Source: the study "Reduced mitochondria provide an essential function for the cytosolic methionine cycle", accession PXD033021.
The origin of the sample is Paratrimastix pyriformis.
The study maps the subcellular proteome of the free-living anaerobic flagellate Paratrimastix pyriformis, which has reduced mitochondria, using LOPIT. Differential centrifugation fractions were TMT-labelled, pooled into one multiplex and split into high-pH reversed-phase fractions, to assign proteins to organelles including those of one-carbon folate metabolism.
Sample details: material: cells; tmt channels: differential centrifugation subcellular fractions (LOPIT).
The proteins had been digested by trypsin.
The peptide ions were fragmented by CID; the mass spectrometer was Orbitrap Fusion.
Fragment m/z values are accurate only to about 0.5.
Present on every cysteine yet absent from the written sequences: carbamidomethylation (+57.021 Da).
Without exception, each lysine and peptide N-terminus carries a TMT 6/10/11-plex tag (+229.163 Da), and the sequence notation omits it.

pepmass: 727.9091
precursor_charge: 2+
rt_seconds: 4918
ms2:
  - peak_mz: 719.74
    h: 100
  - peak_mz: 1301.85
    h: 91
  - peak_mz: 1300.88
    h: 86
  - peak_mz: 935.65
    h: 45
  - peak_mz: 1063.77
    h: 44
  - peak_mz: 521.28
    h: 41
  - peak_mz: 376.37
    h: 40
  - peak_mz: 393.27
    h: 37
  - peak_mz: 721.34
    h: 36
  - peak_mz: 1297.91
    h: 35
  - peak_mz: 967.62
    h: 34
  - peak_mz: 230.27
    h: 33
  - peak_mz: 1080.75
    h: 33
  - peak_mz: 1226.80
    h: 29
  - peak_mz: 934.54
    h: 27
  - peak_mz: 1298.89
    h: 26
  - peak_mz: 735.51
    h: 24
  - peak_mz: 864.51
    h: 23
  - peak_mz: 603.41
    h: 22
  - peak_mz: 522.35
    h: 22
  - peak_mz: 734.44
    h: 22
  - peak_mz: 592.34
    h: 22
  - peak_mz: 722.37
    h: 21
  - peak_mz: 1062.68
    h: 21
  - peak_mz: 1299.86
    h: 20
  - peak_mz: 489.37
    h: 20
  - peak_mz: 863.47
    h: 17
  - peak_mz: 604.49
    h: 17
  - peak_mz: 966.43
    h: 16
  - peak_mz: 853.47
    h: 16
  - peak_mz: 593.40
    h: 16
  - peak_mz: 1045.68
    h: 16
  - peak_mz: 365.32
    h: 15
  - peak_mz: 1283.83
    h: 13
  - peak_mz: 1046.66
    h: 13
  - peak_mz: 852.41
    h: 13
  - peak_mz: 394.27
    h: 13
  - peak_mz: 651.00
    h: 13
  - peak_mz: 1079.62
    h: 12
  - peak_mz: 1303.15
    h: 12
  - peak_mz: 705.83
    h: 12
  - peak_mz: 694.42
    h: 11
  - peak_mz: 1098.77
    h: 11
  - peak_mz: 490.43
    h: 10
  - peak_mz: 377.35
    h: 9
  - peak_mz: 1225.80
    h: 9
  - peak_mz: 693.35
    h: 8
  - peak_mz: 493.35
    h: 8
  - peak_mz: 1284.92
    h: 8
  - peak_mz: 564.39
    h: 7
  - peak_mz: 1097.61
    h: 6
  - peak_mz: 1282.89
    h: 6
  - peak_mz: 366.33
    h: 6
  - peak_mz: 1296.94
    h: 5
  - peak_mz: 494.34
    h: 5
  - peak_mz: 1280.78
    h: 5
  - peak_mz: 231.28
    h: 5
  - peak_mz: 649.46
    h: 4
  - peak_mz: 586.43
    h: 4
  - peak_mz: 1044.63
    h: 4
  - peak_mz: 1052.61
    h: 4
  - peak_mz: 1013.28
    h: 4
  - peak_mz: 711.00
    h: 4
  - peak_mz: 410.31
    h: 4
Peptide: YQAEMNLK
Chance of being right: 99%
Modifications: only the fixed ones
Formula: C59[13C]8H109N13[15N]2O18S
Monoisotopic mass: 1453.8005 Da
Error: +2.2 ppm
Backbone bonds with an ion: 7 of 7
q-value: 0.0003
Neutral mass: 1453.804 Da
Order taken from the database: none
Fragment annotation: {"a(1)": 365.32, "y(1)": 376.37, "y(1) 13C": 377.35, "b(1)": 393.27, "b(1) 13C": 394.27, "y(2)": 489.37, "a(2)": 493.35, "b(2)": 521.28, "a(3)": 564.39, "y(3)-17": 586.43, "b(3)": 592.34, "y(3)": 603.41, "a(4)": 693.35, "parent-17(2+)": 719.74, "b(4)": 721.34, "b(4) 13C": 722.37, "y(4)": 734.44, "b(5)": 852.41, "y(5)": 863.47, "y(6)": 934.54, "b(6)": 966.43, "y(7)-18": 1044.63, "y(7)": 1062.68, "b(7)": 1079.62}